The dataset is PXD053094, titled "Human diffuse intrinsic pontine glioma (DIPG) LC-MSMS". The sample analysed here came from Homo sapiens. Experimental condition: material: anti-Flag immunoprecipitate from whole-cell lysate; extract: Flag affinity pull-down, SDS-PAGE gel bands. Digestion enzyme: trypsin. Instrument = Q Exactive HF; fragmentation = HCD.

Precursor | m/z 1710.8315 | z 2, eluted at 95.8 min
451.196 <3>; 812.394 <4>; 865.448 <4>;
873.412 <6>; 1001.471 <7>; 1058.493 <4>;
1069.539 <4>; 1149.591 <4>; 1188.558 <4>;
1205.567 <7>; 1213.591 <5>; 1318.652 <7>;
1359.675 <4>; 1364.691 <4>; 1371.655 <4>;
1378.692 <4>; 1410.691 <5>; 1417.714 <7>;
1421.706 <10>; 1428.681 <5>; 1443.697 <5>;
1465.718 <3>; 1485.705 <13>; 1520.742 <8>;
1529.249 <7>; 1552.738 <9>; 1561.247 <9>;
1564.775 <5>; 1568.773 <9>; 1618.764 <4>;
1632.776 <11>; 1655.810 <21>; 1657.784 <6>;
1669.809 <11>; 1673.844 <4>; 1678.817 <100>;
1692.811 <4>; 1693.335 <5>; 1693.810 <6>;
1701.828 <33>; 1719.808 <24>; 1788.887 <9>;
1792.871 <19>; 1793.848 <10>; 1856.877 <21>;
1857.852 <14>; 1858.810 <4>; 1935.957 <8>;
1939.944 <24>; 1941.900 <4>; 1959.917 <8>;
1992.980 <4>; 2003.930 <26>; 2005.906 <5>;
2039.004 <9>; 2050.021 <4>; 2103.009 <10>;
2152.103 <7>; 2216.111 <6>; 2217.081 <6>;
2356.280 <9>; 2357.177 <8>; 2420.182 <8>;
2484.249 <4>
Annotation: prec-CH4SO 2+ (1678.817); b15 (1701.828); y19 (2003.930); y17 (1719.808); y19-CH4SO (1939.944); y18 (1856.877); y17-CH4SO (1655.810); y18-CH4SO (1792.871); y15 (1485.705); y16 (1632.776); y15-CH4SO (1421.706); y20 (2103.009); y16-CH4SO (1568.773); y20-CH4SO (2039.004); b16 (1788.887); y29-NH3 2+ (1552.738); y29 2+ (1561.247); y23 (2420.182); b17 (1935.957); b13 (1417.714); y29-CH4SO 2+ (1529.249); y21-CH4SO (2152.103); b11 (1205.567); b12 (1318.652); b9 (1001.471); y21 (2216.111); b8 (873.412); y11 (1213.591); y14 (1428.681); y14-H2O (1410.691); b14 (1564.775); a15 (1673.844); y9 (1069.539); y13 (1371.655); y14-CH4SO (1364.691); y11-CH4SO (1149.591); b18 (1992.980); y30 2+ (1618.764); b10 (1058.493); y24-CH4SO (2484.249); b11-NH3 (1188.558); y7 (865.448); b19 (2050.021); y26 2+ (1359.675); y3 (451.196)
Candidate: LADQC[+71.0371]TGLQGFLVFHSFGGGTGSGFTSLLM[+15.9949]ER
Chance of being right: 70%
Runners-up: something unlisted (confidence 30%)
Measured neutral mass: 3419.648 Da